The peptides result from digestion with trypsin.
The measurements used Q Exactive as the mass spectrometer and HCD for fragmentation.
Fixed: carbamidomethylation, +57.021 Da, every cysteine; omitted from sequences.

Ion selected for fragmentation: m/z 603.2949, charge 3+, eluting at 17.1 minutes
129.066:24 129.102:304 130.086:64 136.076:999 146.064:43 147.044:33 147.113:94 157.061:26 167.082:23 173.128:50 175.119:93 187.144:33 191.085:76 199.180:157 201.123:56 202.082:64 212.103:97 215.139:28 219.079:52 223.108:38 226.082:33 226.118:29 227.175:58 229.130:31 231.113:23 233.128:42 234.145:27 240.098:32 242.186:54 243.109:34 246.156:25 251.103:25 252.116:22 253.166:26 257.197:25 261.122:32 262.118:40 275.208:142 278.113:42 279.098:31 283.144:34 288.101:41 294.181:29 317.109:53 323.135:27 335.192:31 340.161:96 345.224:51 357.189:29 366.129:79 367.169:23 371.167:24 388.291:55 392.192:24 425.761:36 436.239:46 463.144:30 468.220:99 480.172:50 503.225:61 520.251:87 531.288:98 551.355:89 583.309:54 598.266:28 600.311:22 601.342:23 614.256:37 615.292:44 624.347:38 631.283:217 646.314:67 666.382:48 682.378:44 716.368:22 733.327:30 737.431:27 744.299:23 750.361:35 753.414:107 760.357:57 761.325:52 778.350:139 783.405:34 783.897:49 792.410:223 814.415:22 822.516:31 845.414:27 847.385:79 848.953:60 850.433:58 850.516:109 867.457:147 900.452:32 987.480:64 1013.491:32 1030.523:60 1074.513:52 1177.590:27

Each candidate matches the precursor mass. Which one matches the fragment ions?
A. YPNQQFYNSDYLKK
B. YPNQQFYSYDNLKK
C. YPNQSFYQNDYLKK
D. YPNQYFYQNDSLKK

Option A: YPNQQFYNSDYLKK. The counts of b and y ions that match are 13 for A, 10 for B, 7 for C and 5 for D.

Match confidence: 99%
Fragment annotation:
y1-H2O	129.102
y1-NH3	130.086
immonium Y	136.076
y1	147.113
a2	233.128
y2-H2O	257.197
b2	261.122
y2	275.208
int NSD	317.109
int PNQ	340.161
int SDY	366.129
int NQQ	371.167
y3	388.291
int PNQQ	468.220
int YNSD	480.172
b4	503.225
y4	551.355
b5-NH3	614.256
int PNQQF	615.292
b5	631.283
y5	666.382
a6	750.361
y6	753.414
b6-NH3	761.325
b6	778.350
y7-NH3	850.433
y7	867.457
y8-NH3	1013.491
y8	1030.523
y9	1177.590